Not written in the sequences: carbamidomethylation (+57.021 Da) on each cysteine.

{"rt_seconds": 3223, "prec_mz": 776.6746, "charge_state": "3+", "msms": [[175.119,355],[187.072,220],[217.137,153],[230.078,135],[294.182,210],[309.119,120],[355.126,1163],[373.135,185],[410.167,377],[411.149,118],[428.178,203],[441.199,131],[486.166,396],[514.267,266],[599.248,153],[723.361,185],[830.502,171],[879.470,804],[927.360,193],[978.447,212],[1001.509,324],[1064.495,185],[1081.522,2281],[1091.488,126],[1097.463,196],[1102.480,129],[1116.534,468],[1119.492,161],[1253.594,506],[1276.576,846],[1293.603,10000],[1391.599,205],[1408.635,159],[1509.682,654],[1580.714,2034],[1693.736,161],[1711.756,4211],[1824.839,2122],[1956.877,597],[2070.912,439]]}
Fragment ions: 175.119 -> y1 +R; 723.361 -> y6; 879.470 -> y7 +R; 1081.522 -> y9 +SD; 1293.603 -> y11 +PD; 1408.635 -> y12 +D; 1509.682 -> y13 +T; 1580.714 -> y14 +A; 1711.756 -> y15 +M; 1824.839 -> y16 +L; 978.447 -> y17(2+) +M; 2070.912 -> y18 +D; 187.072 -> b2 +EG; 373.135 -> b4 +AD; 1064.495 -> y9-NH3; 1276.576 -> y11-NH3; 1391.599 -> y12-NH3; 1693.736 -> y15-H2O; 355.126 -> b4-H2O; 486.166 -> b5-H2O; 599.248 -> b6-H2O
ID: EGADMLMATDPDSDRFACAVR (99%)
Modifications: only the fixed ones
Chemical formula: C94H150N28O35S3
Error: +1.7 ppm
Explained intensity: 85%
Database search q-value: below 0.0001
Protein match: Phospho-sugar mutase (pgcA, A0A0B7H150)

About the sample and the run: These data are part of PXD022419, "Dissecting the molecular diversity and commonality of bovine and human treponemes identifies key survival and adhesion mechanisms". Sample details: organism: Treponema phagedenis; material: cell pellet. Digest: trypsin. Tandem mass spectra were obtained on Q Exactive.